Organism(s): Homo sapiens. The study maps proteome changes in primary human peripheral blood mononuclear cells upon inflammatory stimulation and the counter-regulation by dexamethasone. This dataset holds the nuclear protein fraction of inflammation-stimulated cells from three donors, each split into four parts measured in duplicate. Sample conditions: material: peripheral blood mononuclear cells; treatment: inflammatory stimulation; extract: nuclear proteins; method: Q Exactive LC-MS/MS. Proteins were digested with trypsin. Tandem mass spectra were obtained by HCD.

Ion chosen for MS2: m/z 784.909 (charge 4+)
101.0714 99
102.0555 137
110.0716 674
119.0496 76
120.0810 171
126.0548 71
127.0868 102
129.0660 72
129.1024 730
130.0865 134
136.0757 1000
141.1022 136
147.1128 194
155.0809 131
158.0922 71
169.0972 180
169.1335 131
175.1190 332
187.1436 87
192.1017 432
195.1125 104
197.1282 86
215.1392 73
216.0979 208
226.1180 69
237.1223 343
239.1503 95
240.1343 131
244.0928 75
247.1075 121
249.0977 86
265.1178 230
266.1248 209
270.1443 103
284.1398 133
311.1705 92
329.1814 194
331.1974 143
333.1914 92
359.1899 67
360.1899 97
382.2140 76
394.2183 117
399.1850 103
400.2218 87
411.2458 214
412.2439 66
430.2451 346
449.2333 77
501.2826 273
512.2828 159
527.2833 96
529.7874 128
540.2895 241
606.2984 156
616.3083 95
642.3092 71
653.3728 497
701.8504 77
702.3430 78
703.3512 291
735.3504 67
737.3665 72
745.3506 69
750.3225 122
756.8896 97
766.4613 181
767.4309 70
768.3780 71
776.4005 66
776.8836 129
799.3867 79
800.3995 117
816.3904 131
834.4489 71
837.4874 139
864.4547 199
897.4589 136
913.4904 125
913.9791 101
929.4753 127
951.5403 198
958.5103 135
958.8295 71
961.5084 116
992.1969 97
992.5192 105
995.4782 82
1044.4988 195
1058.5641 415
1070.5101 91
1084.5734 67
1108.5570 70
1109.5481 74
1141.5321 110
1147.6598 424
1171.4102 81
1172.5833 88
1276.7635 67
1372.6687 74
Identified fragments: 136.0757 [imm. Y], 110.0716 [imm. H], 653.3728 [y5], 1147.6598 [y10], 237.1223 [a2], 175.1190 [y1], 540.2895 [y4], 265.1178 [b2], 411.2458 [y3], 951.5403 [y8], 766.4613 [y6], 120.0810 [imm. F], 837.4874 [y7], 102.0555 [imm. E], 247.1075 [b2-H2O], 394.2183 [y3-NH3], 1141.5321 [b9-NH3], 101.0714 [imm. Q], 360.1899 [b3-H2O], 311.1705 [internal PVN], 995.4782 [b16(2+)], 1372.6687 [b11], 158.0922 [y1-NH3]
Peptide candidates:
- YTIENPRHFVDSHHQKPVNAIIEHVR [fairly high]
Mods: none
Elemental formula: C140H214N44O39
From protein: Staphylococcal nuclease domain-containing protein 1 (SND1, Q7KZF4)
Residues: 178-203
Protein's organism: Homo sapiens